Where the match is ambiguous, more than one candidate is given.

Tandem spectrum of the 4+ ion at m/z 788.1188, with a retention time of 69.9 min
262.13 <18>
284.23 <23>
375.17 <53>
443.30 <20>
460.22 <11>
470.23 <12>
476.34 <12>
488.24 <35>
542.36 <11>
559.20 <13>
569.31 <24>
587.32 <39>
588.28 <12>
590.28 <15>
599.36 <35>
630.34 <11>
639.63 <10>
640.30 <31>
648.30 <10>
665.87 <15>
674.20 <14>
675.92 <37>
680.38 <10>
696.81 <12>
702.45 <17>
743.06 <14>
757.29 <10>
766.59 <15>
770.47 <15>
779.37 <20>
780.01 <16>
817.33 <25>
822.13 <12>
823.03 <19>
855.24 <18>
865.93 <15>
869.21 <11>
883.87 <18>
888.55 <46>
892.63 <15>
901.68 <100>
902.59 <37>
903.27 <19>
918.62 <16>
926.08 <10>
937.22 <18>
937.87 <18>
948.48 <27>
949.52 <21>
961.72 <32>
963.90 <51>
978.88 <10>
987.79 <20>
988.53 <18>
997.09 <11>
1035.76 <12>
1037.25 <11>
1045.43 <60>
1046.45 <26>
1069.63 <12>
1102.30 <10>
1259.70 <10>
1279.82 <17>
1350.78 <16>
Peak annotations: y7+ (770.47) | y17++ (901.68) | y18++ (937.22) | y19++ (987.79) | y20++ (1045.43) | y24+++ (855.24) | y25+++ (888.55) | y26+++ (926.08) | b3+ (375.17) | b4+ (488.24) | b5+ (587.32) | b6+ (702.45) | b7+ (817.33) | b8+ (948.48) | b4-H2O+ (470.23) | b5-H2O+ (569.31) | a4+ (460.22) | y2+ or b2+ (262.13) | b17++ or y27+++ (963.90) | b5+ M+1 (588.28) | b8+ M+1 (949.52)
Suggested sequence: TC[Carbamidomethyl]LLVDDMIDTAGTMC[Carbamidomethyl]QAAQALKDHGASR
Estimated confidence: 0.99
Mods: carbamidomethylation on C2 and carbamidomethylation on C16
Monoisotopic mass: 3148.4410 Da
Matched intensity: 47%
Bonds covered: 11 of 28
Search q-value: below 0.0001
Protein: Ribose-phosphate pyrophosphokinase (prs, U1F756)
Location: 224-252
Taxon: Cutibacterium granulosum
Stretches of unproven order: T1-L3, G13-L22, K23-R29

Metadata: Biological source: Cutibacterium granulosum DSM 20700. Peptides were produced with trypsin as the protease. Acquisition details: instrument Orbitrap Fusion Lumos, fragmentation CID. MS2 resolution: low (0.5 m/z tolerance).